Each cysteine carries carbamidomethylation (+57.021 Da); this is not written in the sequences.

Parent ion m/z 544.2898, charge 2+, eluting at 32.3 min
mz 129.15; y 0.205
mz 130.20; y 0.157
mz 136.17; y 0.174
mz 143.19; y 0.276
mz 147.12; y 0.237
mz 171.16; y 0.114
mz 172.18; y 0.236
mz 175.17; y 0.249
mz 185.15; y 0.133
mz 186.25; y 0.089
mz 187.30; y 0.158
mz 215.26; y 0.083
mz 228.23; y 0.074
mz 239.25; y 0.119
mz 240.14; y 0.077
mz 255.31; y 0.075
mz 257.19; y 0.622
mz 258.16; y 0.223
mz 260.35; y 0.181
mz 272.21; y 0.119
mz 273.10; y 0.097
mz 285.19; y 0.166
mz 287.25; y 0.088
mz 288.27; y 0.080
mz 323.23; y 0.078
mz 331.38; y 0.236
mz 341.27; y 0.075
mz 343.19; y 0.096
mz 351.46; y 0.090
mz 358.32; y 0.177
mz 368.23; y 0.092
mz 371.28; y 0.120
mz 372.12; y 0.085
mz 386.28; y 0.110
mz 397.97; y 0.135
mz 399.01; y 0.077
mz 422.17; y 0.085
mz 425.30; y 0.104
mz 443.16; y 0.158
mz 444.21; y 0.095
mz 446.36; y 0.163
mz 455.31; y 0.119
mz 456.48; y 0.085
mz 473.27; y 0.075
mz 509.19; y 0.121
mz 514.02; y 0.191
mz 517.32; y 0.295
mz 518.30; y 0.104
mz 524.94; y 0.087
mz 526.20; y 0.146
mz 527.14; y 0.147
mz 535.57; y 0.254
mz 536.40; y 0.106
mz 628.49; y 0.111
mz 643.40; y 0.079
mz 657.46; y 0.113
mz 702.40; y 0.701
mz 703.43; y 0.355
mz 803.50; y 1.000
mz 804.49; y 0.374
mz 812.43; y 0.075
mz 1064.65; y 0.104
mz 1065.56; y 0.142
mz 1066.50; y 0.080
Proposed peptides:
  GGGLTGQADAIK [99%]
Modified residues: none
Elemental formula: C45H78N14O17
Calculated monoisotopic mass: 1086.5669 Da
Error: -1.7 ppm
Explained intensity: 54%
Protein match: Small ribosomal subunit protein uS9 (rpsI, A0A2P7EI06)
Neutral mass: 1086.565 Da
Residues the ladder does not order: none
Annotated peaks: 803.50 is y8, 702.40 is y7, 257.19 is a4, 804.49 is y8 isotope, 703.43 is y7 isotope, 517.32 is y5, 535.57 is precursor-H2O^2, 147.12 is y1, 331.38 is y3, 172.18 is b3, 129.15 is y1-H2O, 260.35 is y2, 358.32 is a5, 285.19 is b4, 446.36 is y4, 443.16 is b6, 386.28 is b5, 518.30 is y5 isotope, 425.30 is b6-H2O, 368.23 is b5-H2O, 323.23 is y6^2

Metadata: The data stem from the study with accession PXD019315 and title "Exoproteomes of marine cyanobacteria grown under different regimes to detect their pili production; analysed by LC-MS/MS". The sample was obtained from Synechococcus sp. Conditions of this sample: strain: WH7803; genotype: wild type; medium: ASW medium. Cleaved with trypsin. Setup: Orbitrap Fusion, HCD. Expect fragment mass errors of up to 0.5 m/z.